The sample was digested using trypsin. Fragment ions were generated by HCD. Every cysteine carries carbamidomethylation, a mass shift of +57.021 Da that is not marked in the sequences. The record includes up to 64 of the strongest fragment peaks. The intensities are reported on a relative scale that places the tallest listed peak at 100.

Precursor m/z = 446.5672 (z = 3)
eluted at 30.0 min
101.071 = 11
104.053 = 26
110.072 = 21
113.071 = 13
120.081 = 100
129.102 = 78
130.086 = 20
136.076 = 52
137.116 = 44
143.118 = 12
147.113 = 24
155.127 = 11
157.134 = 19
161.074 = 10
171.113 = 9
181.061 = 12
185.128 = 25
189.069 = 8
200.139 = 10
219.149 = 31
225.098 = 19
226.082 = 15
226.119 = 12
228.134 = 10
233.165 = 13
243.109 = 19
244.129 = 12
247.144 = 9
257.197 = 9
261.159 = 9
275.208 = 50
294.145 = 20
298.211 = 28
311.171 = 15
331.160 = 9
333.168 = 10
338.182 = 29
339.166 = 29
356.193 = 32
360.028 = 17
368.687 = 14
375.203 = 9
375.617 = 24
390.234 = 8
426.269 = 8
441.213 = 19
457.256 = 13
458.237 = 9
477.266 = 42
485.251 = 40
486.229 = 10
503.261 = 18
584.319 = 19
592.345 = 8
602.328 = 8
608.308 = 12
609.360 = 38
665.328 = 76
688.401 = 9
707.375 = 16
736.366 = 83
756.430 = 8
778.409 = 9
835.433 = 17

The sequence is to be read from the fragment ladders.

Neutral precursor mass: 1336.680 Da, from m/z 446.5672 at charge 3+.

Reading the y ions from the C-terminus, with water plus a proton (19.018) as the start:
y1 147.113: +128.095 = K
y2 275.208: +128.095 = K
y3 390.234: +115.026 = D
y4 477.266: +87.032 = S
y5 608.308: +131.042 = M
y6 665.328: +57.020 = G
y7 736.366: +71.038 = A
y8 835.433: +99.067 = V
Last y ion to whole peptide (MH+): 502.25 = a stretch that the mass alone does not identify

b series, N-terminal end first, starting from the mass of a proton (1.007):
b2 243.109: +242.102 = possibly N + Q (order not shown)
b3 356.193: +113.084 = L/I
b4 503.261: +147.068 = F
b5 602.328: +99.067 = V

These singly charged ions give only part of the sequence: [242.102]LFVAGMSDKK. Read L as L or I.

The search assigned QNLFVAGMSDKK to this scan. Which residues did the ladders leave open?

Gap 242.102 -> QN (242.102)
The whole peptide comes to 1336.681 Da, against 1336.680 measured.

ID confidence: 99%
Annotation: 101.071 = a1, 104.053 = M immonium, 120.081 = F immonium, 129.102 = y1-H2O, 130.086 = y1-NH3, 143.118 = VA-CO internal, 147.113 = y1, 161.074 = GM-CO internal, 171.113 = VA internal, 189.069 = GM internal, 200.139 = NL-CO internal, 219.149 = FV-CO internal, 225.098 = b2-H2O, 226.082 = b2-NH3, 228.134 = NL internal, 233.165 = LF-CO internal, 243.109 = b2, 244.129 = DK internal, 247.144 = FV internal, 257.197 = y2-H2O, 261.159 = LF internal, 275.208 = y2, 331.160 = SDK internal, 333.168 = y6^2+, 338.182 = b3-H2O, 339.166 = b3-NH3, 356.193 = b3, 368.687 = y7^2+, 375.203 = NLF internal, 390.234 = y3, 477.266 = y4, 485.251 = b4-H2O, 503.261 = b4, 584.319 = b5-H2O, 602.328 = b5, 608.308 = y5, 665.328 = y6, 736.366 = y7, 835.433 = y8